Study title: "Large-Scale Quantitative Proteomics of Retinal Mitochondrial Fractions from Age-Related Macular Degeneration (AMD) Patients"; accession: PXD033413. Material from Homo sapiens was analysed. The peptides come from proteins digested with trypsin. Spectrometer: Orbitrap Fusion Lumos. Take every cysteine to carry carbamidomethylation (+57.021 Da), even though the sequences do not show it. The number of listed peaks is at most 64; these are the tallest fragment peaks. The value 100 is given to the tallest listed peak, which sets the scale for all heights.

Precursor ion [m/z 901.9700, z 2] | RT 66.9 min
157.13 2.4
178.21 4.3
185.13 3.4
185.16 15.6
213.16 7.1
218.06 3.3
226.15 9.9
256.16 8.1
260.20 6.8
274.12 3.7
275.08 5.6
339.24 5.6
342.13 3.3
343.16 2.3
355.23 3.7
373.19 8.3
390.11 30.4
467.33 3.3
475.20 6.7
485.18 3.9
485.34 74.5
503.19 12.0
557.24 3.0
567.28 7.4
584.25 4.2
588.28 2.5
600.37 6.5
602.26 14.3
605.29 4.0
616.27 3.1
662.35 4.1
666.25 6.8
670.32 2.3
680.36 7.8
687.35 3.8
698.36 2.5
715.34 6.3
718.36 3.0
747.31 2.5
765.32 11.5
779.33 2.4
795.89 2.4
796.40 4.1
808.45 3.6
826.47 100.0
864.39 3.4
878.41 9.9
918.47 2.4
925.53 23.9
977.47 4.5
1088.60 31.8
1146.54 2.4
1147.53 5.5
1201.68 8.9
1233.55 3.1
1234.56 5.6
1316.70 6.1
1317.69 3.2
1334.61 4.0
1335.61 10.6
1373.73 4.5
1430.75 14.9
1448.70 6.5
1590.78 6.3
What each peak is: y7 at 826.47 | y4 at 485.34 | y9 at 1088.60 | internal CGGD at 390.11 | y8 at 925.53 | a2 at 185.16 | y13 at 1430.75 | b6 at 602.26 | internal PK at 226.15 | b8 at 878.41 | y10 at 1201.68 | b3 at 373.19 | internal PEDPKL at 680.36 | internal PEDPK at 567.28 | b2 at 213.16 | y2 at 260.20 | y5 at 600.37 | b7 at 715.34 | y14 at 1590.78 | y11 at 1316.70 | internal CGG at 275.08 | internal PKL at 339.24 | y12 at 1373.73 | b9 at 977.47 | b6-H2O at 584.25 | y14²⁺+i at 796.40 | a7 at 687.35 | internal LC at 274.12 | y7-H2O at 808.45 | internal CG at 218.06 | internal PED at 342.13 | y4-H2O at 467.33 | y14²⁺ at 795.89 | internal GGDI at 343.16
Match: VLCGGDIYVPEDPKLK
Confidence: very strong
Alternatives: n/a
PTMs: only the fixed ones
Mass error: -1.6 ppm
Matched intensity: 76%
Bond coverage: 11 of 15
Protein match: 4-trimethylaminobutyraldehyde dehydrogenase (ALDH9A1, P49189)
Protein's organism: Homo sapiens
Neutral mass: 1801.925 Da
Probable second peptide in the scan: AIAVLTSGGDAQGMNAAVR/2 at m/z 901.46, with b2 at 185.13 | b3 at 256.16 | b4 at 355.23 | y7 at 718.36 | y13 at 1233.55 | y14 at 1334.61